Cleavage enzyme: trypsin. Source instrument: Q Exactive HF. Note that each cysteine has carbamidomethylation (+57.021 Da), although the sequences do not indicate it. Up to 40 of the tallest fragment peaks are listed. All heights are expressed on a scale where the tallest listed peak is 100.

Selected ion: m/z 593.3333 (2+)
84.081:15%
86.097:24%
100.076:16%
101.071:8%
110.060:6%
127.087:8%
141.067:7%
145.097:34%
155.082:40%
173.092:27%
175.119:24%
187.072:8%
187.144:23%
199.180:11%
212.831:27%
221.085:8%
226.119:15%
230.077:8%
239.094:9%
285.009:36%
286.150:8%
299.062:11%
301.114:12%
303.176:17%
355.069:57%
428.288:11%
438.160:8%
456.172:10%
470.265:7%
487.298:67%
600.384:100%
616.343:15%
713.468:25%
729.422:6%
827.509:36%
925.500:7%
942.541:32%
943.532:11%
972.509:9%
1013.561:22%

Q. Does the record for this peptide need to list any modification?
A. Yes. What should be reported: propionylation on K8.

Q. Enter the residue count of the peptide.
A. Its length is 10 residues.

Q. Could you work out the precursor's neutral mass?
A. The m/z less the proton mass (1.00728), all multiplied by 2, is 1184.652 Da.

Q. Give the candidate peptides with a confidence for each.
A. {"ATADNLIK(+56.03)QR": 0.90}

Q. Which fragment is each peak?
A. 175.12 [y1], 303.18 [y2], 487.30 [y3], 600.38 [y4], 713.47 [y5], 827.51 [y6], 942.54 [y7], 1013.56 [y8], 173.09 [b2], 286.15 [y2-NH3], 470.27 [y3-NH3], 925.50 [y7-NH3], 155.08 [b2-H2O], 226.12 [b3-H2O], 456.17 [b5-NH3], 145.10 [a2], 187.07 [int. AD], 230.08 [int. DN], 301.11 [int. ADN], 86.10 [immonium L/I], 101.07 [immonium Q]

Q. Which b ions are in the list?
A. b2.